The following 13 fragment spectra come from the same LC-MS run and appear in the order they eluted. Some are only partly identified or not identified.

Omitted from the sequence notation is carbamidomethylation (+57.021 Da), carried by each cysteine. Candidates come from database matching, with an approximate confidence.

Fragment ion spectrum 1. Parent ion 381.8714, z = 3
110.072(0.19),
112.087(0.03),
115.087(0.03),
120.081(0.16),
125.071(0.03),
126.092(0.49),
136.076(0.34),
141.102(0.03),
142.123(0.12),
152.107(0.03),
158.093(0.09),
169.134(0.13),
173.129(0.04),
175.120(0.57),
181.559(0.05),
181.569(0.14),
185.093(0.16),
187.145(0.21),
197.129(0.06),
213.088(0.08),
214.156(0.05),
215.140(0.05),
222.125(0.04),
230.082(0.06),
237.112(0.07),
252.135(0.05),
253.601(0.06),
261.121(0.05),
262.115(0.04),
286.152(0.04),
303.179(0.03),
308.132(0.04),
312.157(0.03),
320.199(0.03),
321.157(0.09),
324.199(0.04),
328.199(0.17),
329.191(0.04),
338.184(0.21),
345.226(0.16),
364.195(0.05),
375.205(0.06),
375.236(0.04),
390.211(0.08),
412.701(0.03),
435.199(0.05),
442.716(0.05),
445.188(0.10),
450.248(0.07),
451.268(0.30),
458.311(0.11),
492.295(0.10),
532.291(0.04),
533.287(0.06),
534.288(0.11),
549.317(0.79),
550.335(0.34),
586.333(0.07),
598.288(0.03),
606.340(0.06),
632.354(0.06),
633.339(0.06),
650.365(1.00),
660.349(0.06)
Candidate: CNK(ac)IPVSQR
Estimated probability: 0.85
Not ruled out: anything else [0.15]
Backbone bonds with an ion: 5 of 8; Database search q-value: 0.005; Species: Saccharomyces cerevisiae
Identified fragments:
175.12 y1
303.18 y2
390.21 y3
586.33 y5
445.19 b3
158.09 y1-NH3
286.15 y2-NH3
412.70 b7-NH3²⁺
112.09 imm(R-NH3)
126.09 imm(K(ac)-NH3)

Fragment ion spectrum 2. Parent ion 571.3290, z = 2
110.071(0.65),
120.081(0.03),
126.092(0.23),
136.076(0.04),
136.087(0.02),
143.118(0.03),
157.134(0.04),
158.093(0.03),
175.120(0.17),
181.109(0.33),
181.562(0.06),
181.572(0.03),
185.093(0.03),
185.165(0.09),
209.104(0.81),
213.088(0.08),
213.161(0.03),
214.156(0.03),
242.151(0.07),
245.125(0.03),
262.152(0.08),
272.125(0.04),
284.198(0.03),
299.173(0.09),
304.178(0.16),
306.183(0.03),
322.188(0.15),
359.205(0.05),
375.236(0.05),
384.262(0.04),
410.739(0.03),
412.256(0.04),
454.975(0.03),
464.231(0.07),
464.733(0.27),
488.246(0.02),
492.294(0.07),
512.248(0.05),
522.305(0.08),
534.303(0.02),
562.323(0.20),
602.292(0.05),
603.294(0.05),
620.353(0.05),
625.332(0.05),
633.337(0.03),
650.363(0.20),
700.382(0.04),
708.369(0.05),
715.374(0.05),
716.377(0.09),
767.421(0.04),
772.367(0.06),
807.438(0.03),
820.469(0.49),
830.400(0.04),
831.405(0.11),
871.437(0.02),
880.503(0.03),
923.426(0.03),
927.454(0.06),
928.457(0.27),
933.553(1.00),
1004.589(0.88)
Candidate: HAIK(ac)QFLSR
Estimated probability: 0.99
Backbone bonds with an ion: 8 of 8; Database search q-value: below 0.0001; Species: Saccharomyces cerevisiae
Identified fragments:
175.12 y1
262.15 y2
375.24 y3
522.31 y4
650.36 y5
820.47 y6
410.74 y6²⁺
933.55 y7
1004.59 y8
209.10 b2
322.19 b3
492.29 b4
620.35 b5
767.42 b6
880.50 b7
158.09 y1-NH3
245.13 y2-NH3
633.34 y5-NH3
304.18 b3-H2O
181.11 a2
562.32 precursor-H2O²⁺
284.20 int IK(ac)
299.17 int K(ac)Q
412.26 int IK(ac)Q
110.07 imm(H)
120.08 imm(F)
126.09 imm(K(ac)-NH3)
143.12 imm(K(ac))
Looks chimeric with: GDVVM(ox)IYSSR/2 at m/z 571.78, with b3 272.13, y4 512.25, y5 625.33, y6 772.37, y7 871.44

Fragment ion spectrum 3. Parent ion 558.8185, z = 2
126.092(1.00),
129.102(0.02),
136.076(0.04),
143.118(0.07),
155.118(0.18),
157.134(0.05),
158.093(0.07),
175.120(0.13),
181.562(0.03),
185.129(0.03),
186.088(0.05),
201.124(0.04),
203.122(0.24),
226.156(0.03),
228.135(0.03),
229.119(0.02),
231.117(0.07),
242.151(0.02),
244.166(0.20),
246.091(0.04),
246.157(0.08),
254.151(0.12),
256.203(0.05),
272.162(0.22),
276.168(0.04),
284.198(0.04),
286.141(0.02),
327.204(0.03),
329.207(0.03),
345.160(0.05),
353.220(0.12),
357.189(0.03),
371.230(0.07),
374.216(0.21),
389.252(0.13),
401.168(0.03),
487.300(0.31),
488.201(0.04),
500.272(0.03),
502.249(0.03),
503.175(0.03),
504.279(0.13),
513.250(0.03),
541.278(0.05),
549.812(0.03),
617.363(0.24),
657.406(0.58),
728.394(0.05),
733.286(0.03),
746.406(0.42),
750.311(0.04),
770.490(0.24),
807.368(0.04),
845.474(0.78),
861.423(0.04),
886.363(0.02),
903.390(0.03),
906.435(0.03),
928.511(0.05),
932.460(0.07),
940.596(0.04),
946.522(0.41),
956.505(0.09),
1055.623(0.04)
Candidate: K(ac)TVEIDITR
Estimated probability: 0.99
Backbone bonds with an ion: 8 of 8; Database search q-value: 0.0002; Species: Saccharomyces cerevisiae
Identified fragments:
175.12 y1
276.17 y2
389.25 y3
504.28 y4
617.36 y5
746.41 y6
845.47 y7
946.52 y8
272.16 b2
371.23 b3
500.27 b4
158.09 y1-NH3
928.51 y8-H2O
254.15 b2-H2O
353.22 b3-H2O
143.12 a1
244.17 a2
549.81 precursor-H2O²⁺
201.12 int TV
229.12 int VE
126.09 imm(K(ac)-NH3)

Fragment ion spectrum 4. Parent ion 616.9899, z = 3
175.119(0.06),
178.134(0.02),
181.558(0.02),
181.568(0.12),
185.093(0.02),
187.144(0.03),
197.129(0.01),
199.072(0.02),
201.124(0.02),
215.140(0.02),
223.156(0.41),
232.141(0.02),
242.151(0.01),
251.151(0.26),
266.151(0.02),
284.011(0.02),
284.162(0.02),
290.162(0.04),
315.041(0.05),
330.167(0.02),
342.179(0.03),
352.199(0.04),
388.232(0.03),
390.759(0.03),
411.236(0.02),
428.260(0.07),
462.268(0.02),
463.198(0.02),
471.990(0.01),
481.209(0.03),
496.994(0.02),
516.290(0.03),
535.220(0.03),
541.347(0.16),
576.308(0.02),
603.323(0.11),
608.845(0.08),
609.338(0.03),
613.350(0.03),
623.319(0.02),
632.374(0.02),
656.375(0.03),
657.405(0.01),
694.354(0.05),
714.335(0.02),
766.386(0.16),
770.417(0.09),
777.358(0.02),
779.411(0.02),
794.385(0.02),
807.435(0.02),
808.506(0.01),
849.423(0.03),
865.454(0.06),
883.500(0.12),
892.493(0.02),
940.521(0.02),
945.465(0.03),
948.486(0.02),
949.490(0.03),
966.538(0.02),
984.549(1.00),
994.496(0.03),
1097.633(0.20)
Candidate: LTDLK(ac)NQEVYSQVNR
Estimated probability: 0.90
Backbone bonds with an ion: 9 of 14; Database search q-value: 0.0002; Species: Saccharomyces cerevisiae
Identified fragments:
175.12 y1
388.23 y3
516.29 y4
603.32 y5
766.39 y6
865.45 y7
994.50 y8
215.14 b2
330.17 b3
197.13 b2-H2O
187.14 a2

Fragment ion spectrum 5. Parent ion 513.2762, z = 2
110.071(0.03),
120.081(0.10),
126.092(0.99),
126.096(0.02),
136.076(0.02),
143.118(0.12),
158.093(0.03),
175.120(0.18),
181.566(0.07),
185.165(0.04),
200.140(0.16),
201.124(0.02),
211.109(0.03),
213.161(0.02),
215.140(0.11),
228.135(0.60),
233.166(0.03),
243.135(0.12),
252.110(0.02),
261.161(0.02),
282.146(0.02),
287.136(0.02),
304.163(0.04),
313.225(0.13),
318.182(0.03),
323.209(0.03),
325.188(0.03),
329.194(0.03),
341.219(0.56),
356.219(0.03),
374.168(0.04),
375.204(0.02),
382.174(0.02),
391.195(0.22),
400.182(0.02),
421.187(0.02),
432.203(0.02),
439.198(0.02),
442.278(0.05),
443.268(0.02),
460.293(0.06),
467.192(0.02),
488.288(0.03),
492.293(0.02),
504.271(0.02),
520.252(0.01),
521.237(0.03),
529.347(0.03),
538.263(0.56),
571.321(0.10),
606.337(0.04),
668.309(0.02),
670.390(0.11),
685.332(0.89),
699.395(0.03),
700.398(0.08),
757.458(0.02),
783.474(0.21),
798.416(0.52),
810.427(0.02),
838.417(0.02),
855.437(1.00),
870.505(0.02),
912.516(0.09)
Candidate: K(ac)GLFFSER
Estimated probability: 0.99
Backbone bonds with an ion: 7 of 7; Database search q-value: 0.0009; Species: Saccharomyces cerevisiae
Identified fragments:
175.12 y1
304.16 y2
391.20 y3
538.26 y4
685.33 y5
798.42 y6
855.44 y7
228.14 b2
341.22 b3
488.29 b4
318.18 b5²⁺
158.09 y1-NH3
287.14 y2-NH3
374.17 y3-NH3
520.25 y4-H2O
521.24 y4-NH3
668.31 y5-NH3
838.42 y7-NH3
211.11 b2-NH3
323.21 b3-H2O
143.12 a1
200.14 a2
313.23 a3
460.29 a4
504.27 precursor-H2O²⁺
233.17 int LF-CO
261.16 int LF
382.17 int FFS
120.08 imm(F)
126.09 imm(K(ac)-NH3)

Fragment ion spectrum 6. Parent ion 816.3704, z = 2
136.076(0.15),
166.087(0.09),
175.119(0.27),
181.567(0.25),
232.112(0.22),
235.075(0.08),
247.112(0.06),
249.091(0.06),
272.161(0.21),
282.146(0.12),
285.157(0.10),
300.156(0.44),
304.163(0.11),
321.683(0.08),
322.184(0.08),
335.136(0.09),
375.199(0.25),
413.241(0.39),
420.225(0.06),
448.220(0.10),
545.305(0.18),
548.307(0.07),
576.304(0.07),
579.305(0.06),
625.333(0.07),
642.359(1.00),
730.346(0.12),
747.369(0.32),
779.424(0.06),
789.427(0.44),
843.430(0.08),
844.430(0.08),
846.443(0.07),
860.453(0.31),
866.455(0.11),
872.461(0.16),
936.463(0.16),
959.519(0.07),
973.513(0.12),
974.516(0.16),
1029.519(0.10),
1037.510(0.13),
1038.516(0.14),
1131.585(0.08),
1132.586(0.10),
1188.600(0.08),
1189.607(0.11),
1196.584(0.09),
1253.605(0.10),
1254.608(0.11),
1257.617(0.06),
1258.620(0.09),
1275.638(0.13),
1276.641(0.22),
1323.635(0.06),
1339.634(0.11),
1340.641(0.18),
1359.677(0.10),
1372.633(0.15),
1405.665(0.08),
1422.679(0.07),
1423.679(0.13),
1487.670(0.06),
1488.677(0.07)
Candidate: CVDNNYSSLAFWR
Estimated probability: 0.90
Backbone bonds with an ion: 6 of 12; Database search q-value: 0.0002; Species: Saccharomyces cerevisiae
Identified fragments:
175.12 y1
579.31 y4
779.42 y6
866.46 y7
1029.52 y8
1372.63 y11
232.11 a2
136.08 imm(Y)

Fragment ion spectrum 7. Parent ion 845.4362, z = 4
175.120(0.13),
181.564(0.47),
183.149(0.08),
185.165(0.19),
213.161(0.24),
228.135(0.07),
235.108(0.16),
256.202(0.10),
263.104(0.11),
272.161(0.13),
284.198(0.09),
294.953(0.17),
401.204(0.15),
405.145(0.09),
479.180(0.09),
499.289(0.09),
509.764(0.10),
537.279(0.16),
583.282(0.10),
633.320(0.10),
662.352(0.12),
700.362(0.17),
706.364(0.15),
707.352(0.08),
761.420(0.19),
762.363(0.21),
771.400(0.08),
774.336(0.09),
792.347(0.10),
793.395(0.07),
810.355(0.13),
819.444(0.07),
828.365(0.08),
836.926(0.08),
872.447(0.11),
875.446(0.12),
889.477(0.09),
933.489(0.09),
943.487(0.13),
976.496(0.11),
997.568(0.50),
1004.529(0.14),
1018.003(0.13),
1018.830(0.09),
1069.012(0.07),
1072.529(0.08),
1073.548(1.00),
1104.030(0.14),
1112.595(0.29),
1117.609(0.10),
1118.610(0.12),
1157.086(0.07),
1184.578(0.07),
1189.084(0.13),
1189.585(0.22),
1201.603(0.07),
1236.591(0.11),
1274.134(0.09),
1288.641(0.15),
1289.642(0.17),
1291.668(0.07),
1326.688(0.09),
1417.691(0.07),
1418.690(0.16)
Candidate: VLIYGAGSAGLGIADQIVNHM(ox)VTHGVDK(ac)EEAR
Estimated probability: 0.60
Not ruled out: anything else [0.40]
Identified fragments:
175.12 y1
1104.03 y19²⁺
1189.08 y21²⁺
1274.13 y23²⁺
213.16 b2
761.42 b8
889.48 b10
583.28 y10-H2O²⁺
1157.09 y21-CH4SO²⁺
185.17 a2
1189.59 y21²⁺ iso1

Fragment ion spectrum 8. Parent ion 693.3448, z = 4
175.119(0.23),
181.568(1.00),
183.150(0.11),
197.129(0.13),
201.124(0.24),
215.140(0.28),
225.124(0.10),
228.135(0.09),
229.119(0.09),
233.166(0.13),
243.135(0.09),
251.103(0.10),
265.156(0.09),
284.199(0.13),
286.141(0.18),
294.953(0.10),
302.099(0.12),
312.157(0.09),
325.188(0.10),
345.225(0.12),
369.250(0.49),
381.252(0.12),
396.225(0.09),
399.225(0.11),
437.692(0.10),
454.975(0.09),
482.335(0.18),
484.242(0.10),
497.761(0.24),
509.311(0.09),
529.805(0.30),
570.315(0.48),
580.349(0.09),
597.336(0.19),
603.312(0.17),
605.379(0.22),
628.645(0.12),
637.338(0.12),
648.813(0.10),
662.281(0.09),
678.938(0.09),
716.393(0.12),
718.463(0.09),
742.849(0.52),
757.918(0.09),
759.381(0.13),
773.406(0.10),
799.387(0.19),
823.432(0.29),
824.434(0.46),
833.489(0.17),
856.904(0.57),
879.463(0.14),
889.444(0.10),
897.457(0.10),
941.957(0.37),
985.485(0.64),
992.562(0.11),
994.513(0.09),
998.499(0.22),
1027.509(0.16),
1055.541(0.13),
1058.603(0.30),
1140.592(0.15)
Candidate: ELSATCLLK(ac)DITSSSHPDSNHFIR
Estimated probability: 0.90
Backbone bonds with an ion: 11 of 23; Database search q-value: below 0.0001; Species: Saccharomyces cerevisiae
Identified fragments:
175.12 y1
773.41 y6
985.49 y8
648.81 y11²⁺
742.85 y13²⁺
799.39 y14²⁺
856.90 y15²⁺
998.50 y17²⁺
243.14 b2
662.28 b6
941.96 b17²⁺
225.12 b2-H2O
312.16 b3-H2O
484.24 b5-H2O
215.14 a2
399.23 int LK(ac)D

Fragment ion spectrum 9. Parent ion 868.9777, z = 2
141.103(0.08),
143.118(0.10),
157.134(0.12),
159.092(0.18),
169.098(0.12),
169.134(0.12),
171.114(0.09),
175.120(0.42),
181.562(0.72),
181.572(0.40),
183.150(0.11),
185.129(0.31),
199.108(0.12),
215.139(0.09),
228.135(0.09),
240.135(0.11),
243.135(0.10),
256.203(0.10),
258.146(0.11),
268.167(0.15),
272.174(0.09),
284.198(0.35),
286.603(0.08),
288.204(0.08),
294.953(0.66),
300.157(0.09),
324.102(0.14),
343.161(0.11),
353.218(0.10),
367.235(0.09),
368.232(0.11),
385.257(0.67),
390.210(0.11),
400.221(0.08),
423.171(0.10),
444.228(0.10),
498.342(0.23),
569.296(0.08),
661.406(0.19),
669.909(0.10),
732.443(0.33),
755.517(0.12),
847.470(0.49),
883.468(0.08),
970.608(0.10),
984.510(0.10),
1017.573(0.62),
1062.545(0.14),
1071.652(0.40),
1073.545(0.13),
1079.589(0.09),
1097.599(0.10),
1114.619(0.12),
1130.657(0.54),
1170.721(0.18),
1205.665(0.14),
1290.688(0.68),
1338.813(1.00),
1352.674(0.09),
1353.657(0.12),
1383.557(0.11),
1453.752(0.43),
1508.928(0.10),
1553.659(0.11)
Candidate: LAVYCLK(ac)DAYLPLR
Estimated probability: 0.99
Backbone bonds with an ion: 12 of 13; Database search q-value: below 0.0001; Species: Saccharomyces cerevisiae
Identified fragments:
175.12 y1
288.20 y2
385.26 y3
498.34 y4
661.41 y5
732.44 y6
847.47 y7
1017.57 y8
1130.66 y9
1290.69 y10
1453.75 y11
185.13 b2
284.20 b3
368.23 y3-NH3
157.13 a2
256.20 a3
171.11 int AV
324.10 int YC
423.17 int VYC
444.23 int CLK(ac)
143.12 imm(K(ac))

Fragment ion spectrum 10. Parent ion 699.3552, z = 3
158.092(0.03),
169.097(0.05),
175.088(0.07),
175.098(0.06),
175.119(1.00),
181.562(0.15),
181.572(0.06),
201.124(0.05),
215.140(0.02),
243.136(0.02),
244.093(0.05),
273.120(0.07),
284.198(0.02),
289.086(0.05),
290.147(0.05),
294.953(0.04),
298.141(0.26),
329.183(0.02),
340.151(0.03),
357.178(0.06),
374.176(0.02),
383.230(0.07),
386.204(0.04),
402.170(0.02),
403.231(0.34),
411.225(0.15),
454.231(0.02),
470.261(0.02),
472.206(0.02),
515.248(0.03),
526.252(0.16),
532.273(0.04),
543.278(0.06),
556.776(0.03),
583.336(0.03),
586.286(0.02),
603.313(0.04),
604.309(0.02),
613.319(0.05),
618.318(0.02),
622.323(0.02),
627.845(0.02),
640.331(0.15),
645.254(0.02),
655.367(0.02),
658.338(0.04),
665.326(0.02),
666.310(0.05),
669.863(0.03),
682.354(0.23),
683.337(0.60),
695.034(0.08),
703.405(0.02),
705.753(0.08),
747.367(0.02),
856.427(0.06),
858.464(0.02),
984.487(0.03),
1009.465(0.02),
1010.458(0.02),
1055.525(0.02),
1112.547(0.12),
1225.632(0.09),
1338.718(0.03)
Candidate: (ac)-MDINELIIGAQSADK(ac)HTR
Estimated probability: 0.99
Backbone bonds with an ion: 11 of 17; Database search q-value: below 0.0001; Species: Saccharomyces cerevisiae
Identified fragments:
175.12 y1
583.34 y4
856.43 y7
984.49 y8
1055.53 y9
556.78 y10²⁺
1225.63 y11
613.32 y11²⁺
1338.72 y12
669.86 y12²⁺
289.09 b2
402.17 b3
645.25 b5
158.09 y1-NH3
604.31 y11-H2O²⁺
374.18 a3
284.20 int IIG
357.18 int INE
470.26 int INEL
472.21 int DINE

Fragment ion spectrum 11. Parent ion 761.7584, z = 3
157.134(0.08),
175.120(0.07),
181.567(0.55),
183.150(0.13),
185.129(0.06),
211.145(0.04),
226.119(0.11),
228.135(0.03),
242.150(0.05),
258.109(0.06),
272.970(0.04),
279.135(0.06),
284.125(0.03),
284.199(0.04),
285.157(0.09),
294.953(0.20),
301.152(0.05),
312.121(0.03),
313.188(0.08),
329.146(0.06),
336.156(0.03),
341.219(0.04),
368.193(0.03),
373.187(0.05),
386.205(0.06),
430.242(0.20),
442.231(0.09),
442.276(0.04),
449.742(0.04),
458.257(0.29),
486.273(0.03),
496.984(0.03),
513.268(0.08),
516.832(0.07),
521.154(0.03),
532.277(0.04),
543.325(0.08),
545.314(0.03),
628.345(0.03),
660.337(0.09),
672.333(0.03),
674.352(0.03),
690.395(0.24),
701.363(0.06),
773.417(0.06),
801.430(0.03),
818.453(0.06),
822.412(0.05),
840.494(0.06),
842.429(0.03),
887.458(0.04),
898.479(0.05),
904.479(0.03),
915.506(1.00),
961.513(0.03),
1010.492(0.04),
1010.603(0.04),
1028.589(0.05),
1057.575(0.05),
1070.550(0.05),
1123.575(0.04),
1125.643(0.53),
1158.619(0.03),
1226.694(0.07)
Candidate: ALQEAFINK(ac)TPLPQFLPSAR
Estimated probability: 0.99
Backbone bonds with an ion: 16 of 19; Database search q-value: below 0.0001; Species: Saccharomyces cerevisiae
Identified fragments:
175.12 y1
430.24 y4
543.33 y5
690.40 y6
818.45 y7
915.51 y8
458.26 y8²⁺
1028.59 y9
1125.64 y10
1226.69 y11
185.13 b2
313.19 b3
442.23 b4
513.27 b5
660.34 b6
773.42 b7
887.46 b8
1057.58 b9
1158.62 b10
628.35 b11²⁺
801.43 y7-NH3
898.48 y8-NH3
449.74 y8-NH3²⁺
157.13 a2
183.15 int PL-CO
211.15 int PL
226.12 int PQ
228.14 int IN
242.15 int LQ
258.11 int QE
285.16 int NK(ac)
329.15 int QEA
368.19 int NK(ac)T-H2O
373.19 int PQF
386.21 int NK(ac)T
486.27 int LPQF

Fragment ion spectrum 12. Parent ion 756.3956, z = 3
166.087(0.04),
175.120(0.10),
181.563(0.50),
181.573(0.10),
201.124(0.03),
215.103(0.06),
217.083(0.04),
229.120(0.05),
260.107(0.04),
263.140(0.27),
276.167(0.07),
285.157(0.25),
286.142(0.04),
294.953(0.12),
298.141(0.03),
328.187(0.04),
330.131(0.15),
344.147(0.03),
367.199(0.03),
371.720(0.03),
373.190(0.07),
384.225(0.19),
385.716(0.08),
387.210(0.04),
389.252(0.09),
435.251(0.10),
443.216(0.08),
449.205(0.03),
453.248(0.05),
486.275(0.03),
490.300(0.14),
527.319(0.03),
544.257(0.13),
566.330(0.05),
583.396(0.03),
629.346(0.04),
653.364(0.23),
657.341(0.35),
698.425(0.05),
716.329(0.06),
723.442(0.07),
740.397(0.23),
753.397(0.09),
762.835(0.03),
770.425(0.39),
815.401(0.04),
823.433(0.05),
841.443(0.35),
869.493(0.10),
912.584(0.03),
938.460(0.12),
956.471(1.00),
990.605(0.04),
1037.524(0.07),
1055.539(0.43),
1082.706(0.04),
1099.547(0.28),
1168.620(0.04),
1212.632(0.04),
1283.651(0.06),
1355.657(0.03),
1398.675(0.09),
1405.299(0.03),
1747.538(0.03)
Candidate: NK(ac)VCIIVDDLVDTSYTITR
Estimated probability: 0.75
Not ruled out: (ac)-NKVCIIVDDLVDTSYTITR [0.25]
The peaks do not settle the modification site.
Species: Saccharomyces cerevisiae
Identified fragments, assuming the first:
175.12 y1
276.17 y2
389.25 y3
490.30 y4
653.36 y5
740.40 y6
841.44 y7
956.47 y8
1055.54 y9
1168.62 y10
1283.65 y11
1398.68 y12
285.16 b2
384.23 b3
544.26 b4
657.34 b5
770.43 b6
385.72 b6²⁺
869.49 b7
435.25 b7²⁺
1099.55 b9
1212.63 b10
823.43 y7-H2O
938.46 y8-H2O
1037.52 y9-H2O
367.20 b3-NH3
753.40 b6-NH3
629.35 a5
201.12 int DL-CO
215.10 int VD
217.08 int DT
229.12 int DL
260.11 int VC
328.19 int IVD
330.13 int VDD
344.15 int DDL
373.19 int VCI
387.21 int CII
443.22 int IVDD
486.28 int VCII

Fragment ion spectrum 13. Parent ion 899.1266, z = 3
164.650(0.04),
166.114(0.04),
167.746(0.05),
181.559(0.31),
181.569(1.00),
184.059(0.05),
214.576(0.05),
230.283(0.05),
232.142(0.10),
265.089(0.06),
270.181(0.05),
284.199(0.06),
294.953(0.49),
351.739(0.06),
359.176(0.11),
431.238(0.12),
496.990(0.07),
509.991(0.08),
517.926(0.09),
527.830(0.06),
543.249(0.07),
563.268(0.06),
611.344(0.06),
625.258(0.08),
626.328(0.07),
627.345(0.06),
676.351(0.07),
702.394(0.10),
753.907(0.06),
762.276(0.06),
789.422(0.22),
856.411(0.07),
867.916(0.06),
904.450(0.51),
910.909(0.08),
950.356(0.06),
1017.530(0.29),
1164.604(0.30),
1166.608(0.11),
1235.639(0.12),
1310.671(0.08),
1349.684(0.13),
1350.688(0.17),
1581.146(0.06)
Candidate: LMNAFVTIQNDVNAFIDSTK(ac)AQGR
Estimated probability: 0.90
Backbone bonds with an ion: 11 of 23; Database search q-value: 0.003; Species: Saccharomyces cerevisiae
Identified fragments:
232.14 y2
431.24 y4
702.39 y6
789.42 y7
904.45 y8
1017.53 y9
1164.60 y10
1235.64 y11
1349.68 y12
359.18 b3
676.35 b6
1350.69 y12 iso1

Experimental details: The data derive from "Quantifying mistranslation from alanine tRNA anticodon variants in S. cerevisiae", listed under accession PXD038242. Sample origin: Saccharomyces cerevisiae. Bead-beating lysis, reduction/alkylation, LysC digestion (or Sulfo-NHS acetylation plus trypsin for Lys variants), C18 stage-tip desalting; C18 nanoLC 95-min gradient, Orbitrap Eclipse data-dependent HCD MS/MS. The sample: material: cells; medium: medium lacking leucine and uracil. Enzyme: trypsin. Instrument = Orbitrap Eclipse; fragmentation = HCD.